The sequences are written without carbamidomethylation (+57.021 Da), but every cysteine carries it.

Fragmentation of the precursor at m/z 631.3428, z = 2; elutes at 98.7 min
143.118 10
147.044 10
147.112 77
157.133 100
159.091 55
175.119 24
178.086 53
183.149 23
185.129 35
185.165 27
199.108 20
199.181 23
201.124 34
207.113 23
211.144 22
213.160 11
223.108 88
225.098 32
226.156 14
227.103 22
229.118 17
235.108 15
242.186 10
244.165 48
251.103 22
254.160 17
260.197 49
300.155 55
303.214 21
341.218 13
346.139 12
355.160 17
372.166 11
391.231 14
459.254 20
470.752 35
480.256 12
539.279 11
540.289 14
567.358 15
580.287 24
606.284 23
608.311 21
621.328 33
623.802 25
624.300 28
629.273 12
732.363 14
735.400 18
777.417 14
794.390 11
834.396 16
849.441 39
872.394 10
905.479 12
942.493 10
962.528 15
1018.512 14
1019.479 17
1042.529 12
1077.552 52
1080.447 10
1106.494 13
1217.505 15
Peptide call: AIDINSEKFPK (almost certain, 99%)
Chemical formula: C57H92N14O18
Monoisotopic mass: 1260.6714 Da
Matched intensity: 31%
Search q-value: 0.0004
Source protein: All-trans-retinol dehydrogenase [NAD(+)] ADH4 (Adh4, Q64563)
Location: 226-236
Order taken from the database: A1-I2, S6-K8
Fragment assignments:
  157.133 a(2)
  147.112 y(1)
  300.155 b(3)
  1077.552 y(9)
  244.165 y(2)
  849.441 y(7)
  185.129 b(2)
  735.400 y(6)
  962.528 y(8)
  226.156 y(2)-H2O
  1018.512 b(9)
  391.231 y(3)
  539.279 y(9)^2+

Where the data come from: The sample comes from Rattus norvegicus. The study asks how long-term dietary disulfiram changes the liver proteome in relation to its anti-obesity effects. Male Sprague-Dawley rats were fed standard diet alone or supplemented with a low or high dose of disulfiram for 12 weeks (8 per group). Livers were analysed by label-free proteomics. Sample conditions: strain: Sprague-Dawley; material: liver; treatment: none (standard diet alone); dose: 0 mg/kg body weight; medium: standard diet; time: 12 weeks. Proteins were cut into peptides with trypsin. MS2 spectra: HCD, acquired on Q Exactive.